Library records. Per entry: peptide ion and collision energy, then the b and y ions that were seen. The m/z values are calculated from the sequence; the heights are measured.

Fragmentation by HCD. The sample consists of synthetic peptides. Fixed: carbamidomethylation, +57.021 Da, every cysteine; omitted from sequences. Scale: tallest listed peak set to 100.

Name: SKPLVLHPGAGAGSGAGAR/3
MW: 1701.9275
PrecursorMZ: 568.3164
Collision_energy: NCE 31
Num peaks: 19
175.119 1 y1
216.134 21 b2
431.236 2 y5
464.733 21 y12 2+
518.268 2 y6
533.263 7 y13 2+
575.290 5 y7
589.805 5 y14 2+
639.339 13 y15 2+
646.327 2 y8
695.881 9 y16 2+
703.348 6 y9
744.408 100 y17 2+
774.385 2 y10
775.482 3 b7
831.407 6 y11
928.460 49 y12
1065.518 7 y13
1178.603 2 y14

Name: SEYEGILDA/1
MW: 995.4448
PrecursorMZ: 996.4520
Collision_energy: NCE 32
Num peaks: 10
205.082 13 y2
217.082 100 b2
318.166 29 y3
380.145 85 b3
431.250 3 y4
509.188 24 b4
566.209 93 b5
617.314 3 y6
679.293 32 b6
792.377 3 b7

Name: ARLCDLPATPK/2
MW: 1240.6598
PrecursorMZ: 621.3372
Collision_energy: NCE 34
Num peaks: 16
147.113 27 y1
228.146 4 b2
244.166 100 y2
308.647 2 b5 2+
345.213 9 y3
365.189 3 b6 2+
413.716 5 b7 2+
499.758 2 b9 2+
513.303 5 y5
616.287 66 b5
626.387 5 y6
729.371 47 b6
826.424 2 b7
897.461 30 b8
901.445 2 y8
998.509 50 b9

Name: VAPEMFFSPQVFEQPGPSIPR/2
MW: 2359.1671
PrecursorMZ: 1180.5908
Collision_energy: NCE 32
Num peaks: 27
175.119 8 y1
268.166 2 b3
272.172 31 y2
385.256 3 y3
397.208 5 b4
528.249 10 b5
569.341 10 y5
626.362 6 y6
675.317 11 b6
723.415 71 y7
726.386 4 y13 2+
769.902 2 y14 2+
822.385 5 b7
851.473 24 y8
909.417 5 b8
980.516 12 y9
982.490 2 y17 2+
1095.538 9 y19 2+
1127.584 33 y10
1134.529 3 b10
1226.653 15 y11
1354.711 8 y12
1451.764 100 y13
1538.796 49 y14
1685.865 31 y15
1832.933 12 y16
1963.974 2 y17

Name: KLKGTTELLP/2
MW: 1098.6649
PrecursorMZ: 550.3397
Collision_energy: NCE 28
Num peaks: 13
116.071 100 y1
229.155 15 y2
242.186 4 b2
370.281 3 b3
379.724 3 b7 2+
436.266 44 b8 2+
492.808 39 b9 2+
528.350 2 b5
629.398 2 b6
758.441 9 b7
871.525 51 b8
971.577 2 y9
984.609 82 b9

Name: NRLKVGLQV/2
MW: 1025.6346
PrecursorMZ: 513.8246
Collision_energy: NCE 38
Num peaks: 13
118.086 20 y1
246.145 29 y2
271.151 48 b2
306.203 5 b5 2+
334.714 13 b6 2+
384.235 63 b3
391.256 25 b7 2+
455.285 21 b8 2+
512.330 100 b4
611.399 56 b5
668.420 95 b6
781.504 89 b7
909.563 11 b8

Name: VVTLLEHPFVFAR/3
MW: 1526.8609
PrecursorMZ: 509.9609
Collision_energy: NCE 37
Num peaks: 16
175.119 7 y1
199.144 13 b2
300.192 2 b3
368.711 5 y6 2+
393.224 5 y3
437.240 11 y7 2+
492.293 7 y4
501.761 2 y8 2+
558.303 7 y9 2+
614.846 2 y10 2+
639.361 10 y5
665.369 6 y11 2+
736.414 100 y6
873.473 26 y7
1002.516 19 y8
1115.600 13 y9

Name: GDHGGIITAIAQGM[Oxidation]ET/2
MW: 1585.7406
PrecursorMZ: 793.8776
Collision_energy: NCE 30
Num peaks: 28
120.066 5 y1
249.108 20 y2
310.115 14 b3
367.136 8 b4
396.144 22 y3
411.709 9 b9 2+
424.158 20 b5
453.165 29 y4
468.251 13 b10 2+
503.769 8 b11 2+
537.242 67 b6
567.799 2 b12 2+
581.224 24 y5
596.309 24 b13 2+
650.326 65 b7
652.261 40 y6
669.827 1 b14 2+
734.348 6 b15 2+
751.373 25 b8
765.345 8 y7
822.410 88 b9
836.382 4 y8
935.495 100 b10
937.430 4 y9
1006.532 59 b11
1134.590 35 b12
1191.612 14 b13
1338.647 7 b14

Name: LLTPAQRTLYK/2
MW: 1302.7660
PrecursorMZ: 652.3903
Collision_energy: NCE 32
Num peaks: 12
147.113 28 y1
227.175 60 b2
310.176 13 y2
328.223 15 b3
488.782 79 y8 2+
539.306 51 y9 2+
595.848 5 y10 2+
808.468 4 y6
879.505 13 y7
976.557 100 y8
994.604 6 b9
1077.605 36 y9

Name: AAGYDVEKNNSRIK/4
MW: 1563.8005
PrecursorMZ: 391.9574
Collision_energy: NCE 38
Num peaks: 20
143.081 27 b2
147.113 16 y1
200.103 1 b3
260.197 6 y2
309.190 2 y5 2+
366.212 8 y6 2+
416.298 7 y3
430.259 31 y7 2+
494.780 23 y8 2+
503.330 23 y4
544.315 17 y9 2+
601.828 27 y10 2+
617.373 38 y5
683.360 3 y11 2+
711.870 2 y12 2+
731.416 100 y6
859.511 41 y7
988.553 33 y8
1087.622 3 y9
1202.649 3 y10

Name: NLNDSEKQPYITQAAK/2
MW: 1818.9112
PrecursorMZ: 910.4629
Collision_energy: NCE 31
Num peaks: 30
147.113 16 y1
218.150 27 y2
228.134 36 b2
289.187 29 y3
342.177 11 b3
417.246 13 y4
457.204 9 b4
518.293 46 y5
544.236 4 b5
595.278 3 b10 2+
631.377 16 y6
651.820 3 b11 2+
673.279 9 b6
739.878 5 y13 2+
794.441 5 y7
796.899 15 y14 2+
801.374 7 b7
801.892 6 b14 2+
853.441 10 y15 2+
891.493 100 y8
929.432 46 b8
1019.552 18 y9
1147.647 18 y10
1189.548 9 b10
1276.690 8 y11
1302.632 6 b11
1363.722 11 y12
1403.680 3 b12
1478.749 7 y13
1592.792 8 y14

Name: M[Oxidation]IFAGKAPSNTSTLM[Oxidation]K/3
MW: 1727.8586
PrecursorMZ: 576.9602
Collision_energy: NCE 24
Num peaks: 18
147.113 3 y1
261.127 30 b2
294.148 2 y2
408.195 11 b3
479.232 3 b4
497.747 7 y9 2+
533.266 3 y10 2+
567.784 5 b11 2+
595.312 5 y5
597.313 2 y11 2+
625.824 18 y12 2+
661.343 33 y13 2+
696.360 3 y6
734.877 100 y14 2+
735.386 79 b7
791.419 5 y15 2+
994.487 10 y9
1065.525 5 y10

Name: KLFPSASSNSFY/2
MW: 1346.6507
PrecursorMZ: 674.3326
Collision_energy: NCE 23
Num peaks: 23
182.081 100 y1
242.186 11 b2
329.150 73 y2
389.255 88 b3
416.182 7 y3
466.745 5 b9 2+
486.307 4 b4
510.261 73 b10 2+
530.225 2 y4
573.340 5 b5
583.796 30 b11 2+
617.257 3 y5
644.377 18 b6
704.289 5 y6
731.409 8 b7
775.326 2 y7
818.441 5 b8
862.358 1 y8
932.484 14 b9
959.411 39 y9
1019.516 67 b10
1106.479 7 y10
1166.584 43 b11